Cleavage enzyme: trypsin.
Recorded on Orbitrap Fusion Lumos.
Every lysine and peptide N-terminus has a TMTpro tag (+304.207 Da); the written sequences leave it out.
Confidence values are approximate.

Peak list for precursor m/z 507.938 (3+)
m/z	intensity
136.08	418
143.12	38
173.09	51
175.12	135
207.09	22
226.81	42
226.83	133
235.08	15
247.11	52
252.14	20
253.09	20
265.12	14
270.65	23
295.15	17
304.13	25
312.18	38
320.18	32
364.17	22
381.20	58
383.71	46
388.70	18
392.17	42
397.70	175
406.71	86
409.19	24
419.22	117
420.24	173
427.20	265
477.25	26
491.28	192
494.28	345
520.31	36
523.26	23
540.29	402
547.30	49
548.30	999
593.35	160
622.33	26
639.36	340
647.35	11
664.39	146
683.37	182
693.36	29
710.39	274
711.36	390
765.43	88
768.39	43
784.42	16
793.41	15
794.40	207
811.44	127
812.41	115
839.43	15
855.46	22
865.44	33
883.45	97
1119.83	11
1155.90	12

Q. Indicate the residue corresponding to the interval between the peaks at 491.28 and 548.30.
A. For a gap of 57.02, the match is glycine (G), with residue mass 57.02.

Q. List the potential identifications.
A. {"DAGYTAVIS(+27.99)HR": "90%"}

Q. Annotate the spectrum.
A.
immonium Y: 136.08
TA internal: 173.09
y1: 175.12
S(+27.99)H-H2O internal: 235.08
YT-H2O internal: 247.11
S(+27.99)H internal: 253.09
YT internal: 265.12
y4 2+: 270.65
y2-NH3: 295.15
y2: 312.18
y5 2+: 320.18
y3-H2O: 409.19
b1: 420.24
y3: 427.20
b2: 491.28
a3: 520.31
y4-NH3: 523.26
y4: 540.29
b3: 548.30
y5-NH3: 622.33
y5: 639.36
a4: 683.37
y6: 710.39
b4: 711.36
a5: 784.42
b5-H2O: 794.40
y7: 811.44
b5: 812.41
a6: 855.46
b6-H2O: 865.44
b6: 883.45

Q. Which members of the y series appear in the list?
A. y1, y2, y3, y4, y5, y6 and y7.

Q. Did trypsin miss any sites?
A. The peptide contains none.

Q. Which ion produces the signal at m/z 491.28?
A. The peak at m/z 491.28 is b2: the first 2 residues (DA), charge 1+.